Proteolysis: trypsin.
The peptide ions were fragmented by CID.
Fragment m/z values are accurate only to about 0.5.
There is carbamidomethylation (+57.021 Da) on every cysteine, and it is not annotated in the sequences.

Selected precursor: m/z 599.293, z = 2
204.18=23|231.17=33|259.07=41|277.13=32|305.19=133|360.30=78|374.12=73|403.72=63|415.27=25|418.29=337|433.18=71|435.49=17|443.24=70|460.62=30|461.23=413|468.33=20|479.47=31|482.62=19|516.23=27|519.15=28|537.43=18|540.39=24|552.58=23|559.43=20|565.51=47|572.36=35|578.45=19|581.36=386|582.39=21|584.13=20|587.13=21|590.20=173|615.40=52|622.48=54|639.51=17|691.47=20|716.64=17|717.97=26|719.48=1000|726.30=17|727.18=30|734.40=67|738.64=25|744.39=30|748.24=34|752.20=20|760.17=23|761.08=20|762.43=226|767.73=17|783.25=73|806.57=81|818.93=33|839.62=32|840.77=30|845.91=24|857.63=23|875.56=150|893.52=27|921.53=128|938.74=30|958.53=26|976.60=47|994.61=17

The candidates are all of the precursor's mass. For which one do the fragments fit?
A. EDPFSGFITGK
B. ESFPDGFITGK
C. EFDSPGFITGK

Answer C: EFDSPGFITGK. Matched b and y ion counts: 7 for A, 8 for B and 15 for C.

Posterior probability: 99%
Explained peaks: y_2 at 204.18, b_2-H2O at 259.07, b_2 at 277.13, y_3 at 305.19, b_3-H2O at 374.12, y_4 at 418.29, b_4-H2O or y_9(2+) at 461.23, y_5 at 565.51, prec-H2O(2+) at 590.20, b_6-H2O at 615.40, y_6 at 622.48, y_7 at 719.48, b_7-H2O at 762.43, y_8 at 806.57, b_8-H2O at 875.56, b_8 at 893.52, y_9 at 921.53, b_9-H2O at 976.60, b_9 at 994.61